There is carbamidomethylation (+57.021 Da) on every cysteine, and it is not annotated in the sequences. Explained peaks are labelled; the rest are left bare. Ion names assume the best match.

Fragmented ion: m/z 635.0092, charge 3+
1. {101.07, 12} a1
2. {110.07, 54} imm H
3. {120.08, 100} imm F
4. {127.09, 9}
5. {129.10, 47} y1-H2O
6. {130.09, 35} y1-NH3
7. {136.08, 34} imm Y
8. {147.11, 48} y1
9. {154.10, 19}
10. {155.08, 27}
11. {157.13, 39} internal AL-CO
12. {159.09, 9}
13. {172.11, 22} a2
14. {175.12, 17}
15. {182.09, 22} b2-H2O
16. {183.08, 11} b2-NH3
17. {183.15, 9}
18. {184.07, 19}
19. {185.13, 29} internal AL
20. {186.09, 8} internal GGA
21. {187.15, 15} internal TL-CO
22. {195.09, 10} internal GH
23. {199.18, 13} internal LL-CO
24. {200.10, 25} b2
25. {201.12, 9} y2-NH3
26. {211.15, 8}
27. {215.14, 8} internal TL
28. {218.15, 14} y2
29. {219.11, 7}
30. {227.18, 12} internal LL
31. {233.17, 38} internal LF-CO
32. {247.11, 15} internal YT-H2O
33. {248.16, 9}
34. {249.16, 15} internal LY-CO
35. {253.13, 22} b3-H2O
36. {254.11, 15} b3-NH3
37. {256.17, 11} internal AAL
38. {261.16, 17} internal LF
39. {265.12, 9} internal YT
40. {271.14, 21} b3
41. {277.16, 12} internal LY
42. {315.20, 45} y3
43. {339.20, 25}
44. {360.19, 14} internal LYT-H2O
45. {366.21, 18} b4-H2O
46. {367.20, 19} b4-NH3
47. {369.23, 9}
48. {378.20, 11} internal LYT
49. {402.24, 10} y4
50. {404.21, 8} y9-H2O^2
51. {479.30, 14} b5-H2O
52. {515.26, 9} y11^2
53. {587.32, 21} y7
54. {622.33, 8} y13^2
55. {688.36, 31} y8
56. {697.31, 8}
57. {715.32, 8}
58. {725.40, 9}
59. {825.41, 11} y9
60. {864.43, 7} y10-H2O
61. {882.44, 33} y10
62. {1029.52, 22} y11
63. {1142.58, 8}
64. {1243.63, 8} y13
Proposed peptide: QAALLYTLFGHTGGASPAK (0.99)
Modified residues: none | Monoisotopic mass: 1901.9999 Da | Explained intensity: 84% | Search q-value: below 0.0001 | Residues the ladder does not order: Q1-A2, L4-Y6, T7-L8, G13-A15

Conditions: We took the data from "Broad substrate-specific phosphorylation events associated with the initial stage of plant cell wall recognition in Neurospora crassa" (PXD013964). The sample was sourced from Neurospora crassa. Cleavage enzyme: trypsin. MS instrument: Q Exactive.